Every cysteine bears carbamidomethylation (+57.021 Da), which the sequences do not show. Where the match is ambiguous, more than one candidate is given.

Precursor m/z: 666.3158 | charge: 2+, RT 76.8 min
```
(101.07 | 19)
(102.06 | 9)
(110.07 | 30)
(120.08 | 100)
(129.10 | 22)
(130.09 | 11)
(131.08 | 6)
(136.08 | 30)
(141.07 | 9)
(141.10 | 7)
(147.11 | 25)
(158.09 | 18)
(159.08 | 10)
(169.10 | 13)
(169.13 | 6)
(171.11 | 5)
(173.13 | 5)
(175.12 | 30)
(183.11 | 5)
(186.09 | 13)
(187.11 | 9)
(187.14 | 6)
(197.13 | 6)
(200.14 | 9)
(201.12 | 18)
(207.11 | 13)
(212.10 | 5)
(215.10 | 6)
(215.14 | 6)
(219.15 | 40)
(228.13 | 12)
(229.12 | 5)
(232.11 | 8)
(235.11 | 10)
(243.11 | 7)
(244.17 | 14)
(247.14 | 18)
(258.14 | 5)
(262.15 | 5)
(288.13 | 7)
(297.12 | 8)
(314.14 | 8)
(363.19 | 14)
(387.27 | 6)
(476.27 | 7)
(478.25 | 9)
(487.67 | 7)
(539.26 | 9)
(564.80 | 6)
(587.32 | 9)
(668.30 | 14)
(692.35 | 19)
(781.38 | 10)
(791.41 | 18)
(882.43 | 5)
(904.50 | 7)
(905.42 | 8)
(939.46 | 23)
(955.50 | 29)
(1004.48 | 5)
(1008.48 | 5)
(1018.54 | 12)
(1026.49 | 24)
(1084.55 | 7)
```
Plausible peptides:
  ASFSGTLENYSR (prob. 0.99)
Mods: none
Chemical formula: C57H86N16O21
Precursor error: +1.3 ppm
Bonds covered: 9 of 11
Ions assigned:
immonium E 102.06
immonium F 120.08
a2 131.08
immonium Y 136.08
b2-H2O 141.07
y1-NH3 158.09
b2 159.08
y1 175.12
y2 262.15
b3-H2O 288.13
y4 539.26
y5 668.30
y6 781.38
y7 882.43
y8 939.46
y9-H2O 1008.48
y9 1026.49

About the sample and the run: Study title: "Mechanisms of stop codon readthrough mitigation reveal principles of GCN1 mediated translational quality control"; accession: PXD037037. The study's record names Caenorhabditis elegans and Homo sapiens. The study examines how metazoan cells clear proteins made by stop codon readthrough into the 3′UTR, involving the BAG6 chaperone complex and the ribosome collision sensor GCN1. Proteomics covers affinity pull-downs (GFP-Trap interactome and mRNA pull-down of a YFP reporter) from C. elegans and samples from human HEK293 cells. The sample was digested using trypsin. Data were collected with HCD fragmentation on Q Exactive HF.